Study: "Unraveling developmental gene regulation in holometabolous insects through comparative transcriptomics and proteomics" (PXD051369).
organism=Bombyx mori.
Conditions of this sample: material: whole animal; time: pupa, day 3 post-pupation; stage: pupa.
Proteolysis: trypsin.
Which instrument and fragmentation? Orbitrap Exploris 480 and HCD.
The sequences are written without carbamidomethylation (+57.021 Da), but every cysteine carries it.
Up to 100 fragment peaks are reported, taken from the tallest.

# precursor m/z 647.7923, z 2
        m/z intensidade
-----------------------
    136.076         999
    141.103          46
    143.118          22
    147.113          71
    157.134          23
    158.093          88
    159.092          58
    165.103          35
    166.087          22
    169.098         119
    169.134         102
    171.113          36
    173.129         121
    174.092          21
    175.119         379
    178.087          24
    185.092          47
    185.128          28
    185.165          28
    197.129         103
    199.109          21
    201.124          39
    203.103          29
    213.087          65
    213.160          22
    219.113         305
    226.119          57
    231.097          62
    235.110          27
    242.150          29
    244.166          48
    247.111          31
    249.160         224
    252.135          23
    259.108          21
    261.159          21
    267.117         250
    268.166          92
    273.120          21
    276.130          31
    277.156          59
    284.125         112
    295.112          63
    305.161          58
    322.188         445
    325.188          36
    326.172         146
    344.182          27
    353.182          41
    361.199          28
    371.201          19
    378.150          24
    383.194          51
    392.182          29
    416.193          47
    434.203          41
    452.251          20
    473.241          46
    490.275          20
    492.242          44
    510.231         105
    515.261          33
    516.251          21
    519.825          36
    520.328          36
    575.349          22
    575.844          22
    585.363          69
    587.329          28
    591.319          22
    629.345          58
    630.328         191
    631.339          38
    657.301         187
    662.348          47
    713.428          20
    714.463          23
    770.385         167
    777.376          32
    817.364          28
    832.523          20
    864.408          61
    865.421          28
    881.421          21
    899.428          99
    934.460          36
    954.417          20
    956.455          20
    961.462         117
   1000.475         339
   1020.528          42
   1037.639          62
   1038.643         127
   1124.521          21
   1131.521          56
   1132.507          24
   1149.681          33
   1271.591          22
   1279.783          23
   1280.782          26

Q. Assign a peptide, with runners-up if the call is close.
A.
#1 YMTELFGYDR (firm, 99%)

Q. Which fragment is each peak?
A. y1 = 175.12 | y4 = 510.23 | y5 = 657.30 | y6 = 770.39 | y7 = 899.43 | y8 = 1000.48 | y9 = 1131.52 | b2 = 295.11 | y1-NH3 = 158.09 | y2-NH3 = 273.12 | y7-H2O = 881.42 | b3-H2O = 378.15 | a2 = 267.12 | int(TEL-H2O) = 326.17 | int(TEL) = 344.18 | imm Y = 136.08
Likely co-fragmented peptide: TVPTATVFYPSDAVSTER (3+, m/z 647.66): b2 = 201.12 | y4 = 492.24 | y6 = 662.35 | y7 = 777.38 | y8 = 864.41 | y9 = 961.46 | y10 = 1124.52 | y11 = 1271.59